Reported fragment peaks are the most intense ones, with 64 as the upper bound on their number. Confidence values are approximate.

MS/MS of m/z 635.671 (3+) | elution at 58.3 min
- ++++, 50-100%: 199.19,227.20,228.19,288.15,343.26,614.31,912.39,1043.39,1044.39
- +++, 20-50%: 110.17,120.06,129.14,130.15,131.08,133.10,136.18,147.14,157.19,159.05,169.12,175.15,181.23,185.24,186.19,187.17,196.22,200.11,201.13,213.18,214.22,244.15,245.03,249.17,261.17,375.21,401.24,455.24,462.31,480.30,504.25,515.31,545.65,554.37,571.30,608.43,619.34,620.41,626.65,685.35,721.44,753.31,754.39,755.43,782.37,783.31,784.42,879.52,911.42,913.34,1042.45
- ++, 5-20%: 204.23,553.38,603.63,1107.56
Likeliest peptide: [Acetyl]-NMINVALNNGTLQHPVK
Probability correct: 0.90
Modified residues: acetylation on the N-terminus
Chemical formula: C82H137N25O25S
Explained intensity: 36%
Bonds covered: 14 of 16
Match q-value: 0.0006
Measured neutral mass: 1903.991 Da
Ions assigned:
* 110.17 = imm. H
* 129.14 = y1-H2O or a1
* 147.14 = y1
* 157.19 = b1
* 288.15 = b2
* 343.26 = y3
* 401.24 = b3
* 462.31 = y4-H2O
* 480.30 = y4
* 515.31 = b4
* 554.37 = y10++
* 608.43 = y5
* 614.31 = b5
* 685.35 = b6
* 721.44 = y6
* 753.31 = y14++
* 782.37 = b14++
* 879.52 = y8
* 912.39 = b8
* 913.34 = b8 iso1
* 1107.56 = y10

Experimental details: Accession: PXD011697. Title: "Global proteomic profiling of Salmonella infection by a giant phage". Sample conditions: organism: Salmonella enterica serovar Typhimurium; material: cells; medium: M9CA medium with glucose. Proteolysis was carried out with trypsin. The mass spectrometer was Orbitrap Fusion Lumos. Fragments were measured at unit resolution, so match them within 0.5 m/z.